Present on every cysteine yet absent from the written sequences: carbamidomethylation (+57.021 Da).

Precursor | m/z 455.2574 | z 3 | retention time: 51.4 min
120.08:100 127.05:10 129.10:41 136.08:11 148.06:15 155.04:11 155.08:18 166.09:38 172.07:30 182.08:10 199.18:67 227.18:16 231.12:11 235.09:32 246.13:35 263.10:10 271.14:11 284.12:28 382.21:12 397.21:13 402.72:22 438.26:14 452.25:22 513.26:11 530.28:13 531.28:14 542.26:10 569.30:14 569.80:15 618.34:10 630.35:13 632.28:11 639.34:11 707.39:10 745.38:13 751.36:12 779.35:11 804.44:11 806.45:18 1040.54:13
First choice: LLPGELAKHAVSE, 90%
Mods: none
Chemical formula: C61H102N16O19
Matched intensity: 28%
Order taken from the database: G4-K8, H9-V11
Identified fragments:
mz,ion
148.06,y1 +E
235.09,y2 +S
542.26,y5 +HAV
1040.54,y10
569.30,y11²⁺ +P
227.18,b2 +LL
199.18,a2
284.12,PGE internal
397.21,LPGE internal
569.80,y11²⁺ M+1

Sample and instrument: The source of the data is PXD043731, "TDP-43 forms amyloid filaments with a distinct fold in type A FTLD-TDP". Organism of origin: Homo sapiens. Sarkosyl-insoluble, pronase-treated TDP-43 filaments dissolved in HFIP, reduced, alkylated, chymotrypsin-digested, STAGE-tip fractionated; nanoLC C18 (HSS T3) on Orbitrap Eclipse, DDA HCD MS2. The enzyme used for digestion was chymotrypsin. Spectra were recorded on Orbitrap Eclipse using HCD fragmentation.